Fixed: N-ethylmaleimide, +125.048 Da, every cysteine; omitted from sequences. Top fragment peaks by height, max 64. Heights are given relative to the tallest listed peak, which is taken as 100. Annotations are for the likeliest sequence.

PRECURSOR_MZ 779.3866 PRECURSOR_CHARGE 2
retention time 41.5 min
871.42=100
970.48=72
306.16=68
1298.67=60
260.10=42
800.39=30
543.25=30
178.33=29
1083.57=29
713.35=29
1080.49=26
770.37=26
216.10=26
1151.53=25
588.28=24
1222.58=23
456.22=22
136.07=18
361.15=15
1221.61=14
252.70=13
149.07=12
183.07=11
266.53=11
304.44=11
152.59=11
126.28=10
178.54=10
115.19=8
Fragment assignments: y4 456.22, y5 +S 543.25, y7 +AV 713.35, y8 +S 800.39, y9 +A 871.42, y10 +V 970.48, y11 +L 1083.57, y13 +TN 1298.67, b2 +MQ 260.10, b3 +T 361.15, b5 +NL 588.28, b12-18 1221.61, b12-17 1222.58, precursor-18(2+) 770.37, int(TN) 216.10
Call: MQTNLVASAVSHDGK
Assignment confidence: 99%
Modified residues: none | Monoisotopic mass: 1556.7617 Da | Share of listed intensity explained: 67% | Bonds covered: 9 of 14

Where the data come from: Species in the dataset: Yarrowia lipolytica and Rhodotorula toruloides. Cryomilled cells lysed in SDS, reduced, NEM-alkylated, methanol-chloroform precipitated, UPS2 spiked, LysC/trypsin digested, medium-pH reverse-phase fractionated into 24 fractions; label-free DDA on nLC-1200 with Orbitrap Fusion Lumos, 90-min gradient. Recorded for this sample: strain: IFO0880; material: cells; method: label-free data-dependent acquisition, Orbitrap Fusion Lumos. For digestion, trypsin was used. The method of fragmentation was HCD.